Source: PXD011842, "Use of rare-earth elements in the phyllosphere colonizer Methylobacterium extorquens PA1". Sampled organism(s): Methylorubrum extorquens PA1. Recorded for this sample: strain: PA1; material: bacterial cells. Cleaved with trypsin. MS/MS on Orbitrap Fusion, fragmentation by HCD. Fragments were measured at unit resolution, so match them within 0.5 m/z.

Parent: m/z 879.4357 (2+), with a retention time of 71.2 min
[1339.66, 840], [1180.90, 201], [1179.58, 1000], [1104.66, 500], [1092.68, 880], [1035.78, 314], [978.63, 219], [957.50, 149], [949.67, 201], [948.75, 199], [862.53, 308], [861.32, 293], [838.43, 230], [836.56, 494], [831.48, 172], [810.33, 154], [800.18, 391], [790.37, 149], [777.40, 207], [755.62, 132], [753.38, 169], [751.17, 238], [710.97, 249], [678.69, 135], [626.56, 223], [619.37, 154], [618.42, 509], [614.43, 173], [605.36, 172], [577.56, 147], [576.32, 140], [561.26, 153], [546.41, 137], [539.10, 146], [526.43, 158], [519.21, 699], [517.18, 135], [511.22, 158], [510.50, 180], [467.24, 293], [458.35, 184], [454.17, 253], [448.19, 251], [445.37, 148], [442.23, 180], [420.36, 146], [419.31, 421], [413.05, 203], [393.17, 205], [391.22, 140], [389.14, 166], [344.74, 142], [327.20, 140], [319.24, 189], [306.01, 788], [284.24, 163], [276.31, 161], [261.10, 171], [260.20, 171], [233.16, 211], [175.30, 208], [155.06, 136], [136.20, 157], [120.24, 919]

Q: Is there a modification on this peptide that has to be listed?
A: Yes. Modification entry: carbamidomethylation on C5.

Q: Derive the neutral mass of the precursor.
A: 1756.857 Da; that is (m/z − 1.00728) times 2.

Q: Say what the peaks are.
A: 175.30 y1 +R | 276.31 y2 +T | 448.19 y4 +TA | 519.21 y5 +A | 618.42 y6 +V | 831.48 y8 +NV | 978.63 y9 +F | 1035.78 y10 +G | 1092.68 y11 +G | 1179.58 y12 +S | 1339.66 y13 +C[Carbamidomethyl] | 306.01 b3 +TGF | 419.31 b4 +I | 561.26 b5-H2O | 391.22 a4 | 120.24 immonium F | 420.36 b4 isotope | 619.37 y6 isotope

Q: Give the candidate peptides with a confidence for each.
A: TGFIC[Carbamidomethyl]SGGFNVVATATR - 99%

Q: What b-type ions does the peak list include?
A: b3 and b4.

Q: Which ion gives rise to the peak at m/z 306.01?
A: m/z 306.01 = b3; the first 3 residues (TGF), charge 1+.

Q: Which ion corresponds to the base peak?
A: m/z 1179.58 is labelled y12, which refers to the last 12 residues (SGGFNVVATATR), charge 1+.